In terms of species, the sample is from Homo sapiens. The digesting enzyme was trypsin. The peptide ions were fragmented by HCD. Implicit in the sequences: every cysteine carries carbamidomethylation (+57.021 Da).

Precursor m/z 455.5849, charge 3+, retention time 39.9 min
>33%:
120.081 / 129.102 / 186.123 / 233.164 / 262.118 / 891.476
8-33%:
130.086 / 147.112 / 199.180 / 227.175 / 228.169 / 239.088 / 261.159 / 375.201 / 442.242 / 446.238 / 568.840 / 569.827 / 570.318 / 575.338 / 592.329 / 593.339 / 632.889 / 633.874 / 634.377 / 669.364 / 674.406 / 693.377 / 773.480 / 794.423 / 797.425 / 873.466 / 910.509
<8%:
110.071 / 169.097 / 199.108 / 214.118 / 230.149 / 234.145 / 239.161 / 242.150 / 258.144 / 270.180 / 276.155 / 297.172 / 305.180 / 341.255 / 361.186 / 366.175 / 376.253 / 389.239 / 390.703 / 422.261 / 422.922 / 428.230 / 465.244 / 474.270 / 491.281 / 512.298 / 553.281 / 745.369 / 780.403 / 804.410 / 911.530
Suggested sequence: LFNVPTTTDTKK (confidence 99%)
Mods: none; Molecular formula: C61H101N15O20; Monoisotopic mass: 1363.7347 Da; Backbone bonds with an ion: 9 of 11; From protein: Transmembrane emp24 domain-containing protein 6 (TMED6, Q8WW62); Protein positions: 226-237; Taxon: Homo sapiens; Precursor neutral mass: 1363.733 Da
Annotation:
120.081	F immonium
129.102	y1-18
130.086	y1-17
147.112	y1
233.164	a2
261.159	b2
361.186	FNV internal
375.201	b3
376.253	y3
446.238	y8^2
474.270	b4
491.281	y4
592.329	y5
693.377	y6
794.423	y7
873.466	y8-18
891.476	y8